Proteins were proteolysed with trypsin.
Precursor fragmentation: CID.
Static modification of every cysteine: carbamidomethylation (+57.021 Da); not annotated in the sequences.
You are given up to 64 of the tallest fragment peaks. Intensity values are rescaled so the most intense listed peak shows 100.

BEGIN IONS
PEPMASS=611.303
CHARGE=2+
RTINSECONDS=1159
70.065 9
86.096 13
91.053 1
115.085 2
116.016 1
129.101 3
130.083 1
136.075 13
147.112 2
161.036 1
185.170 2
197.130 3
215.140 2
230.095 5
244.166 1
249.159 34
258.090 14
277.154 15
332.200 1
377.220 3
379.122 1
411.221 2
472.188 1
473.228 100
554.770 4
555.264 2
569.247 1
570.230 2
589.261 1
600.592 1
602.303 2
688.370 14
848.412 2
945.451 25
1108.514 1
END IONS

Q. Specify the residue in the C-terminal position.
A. Lysine (K)

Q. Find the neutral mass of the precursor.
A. It comes to 1220.591 Da, via (m/z − 1.00728) × 2.

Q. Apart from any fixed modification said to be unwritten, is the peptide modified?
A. No, none.

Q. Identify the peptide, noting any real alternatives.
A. IYPCPVDVMK (confidence 99%)

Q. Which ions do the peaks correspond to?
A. 147.112 -> y1, 377.220 -> y3, 688.370 -> y6, 848.412 -> y7, 945.451 -> y8, 473.228 -> y8²⁺, 1108.514 -> y9, 554.770 -> y9²⁺, 277.154 -> b2, 129.101 -> y1-H2O, 249.159 -> a2, 602.303 -> precursor-H2O²⁺, 197.130 -> internal-PV, 230.095 -> internal-PC-CO, 258.090 -> internal-PC, 411.221 -> internal-PVDV, 472.188 -> internal-CPVD, 70.065 -> imm P, 86.096 -> imm L/I, 136.075 -> imm Y

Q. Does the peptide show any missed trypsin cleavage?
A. There are none.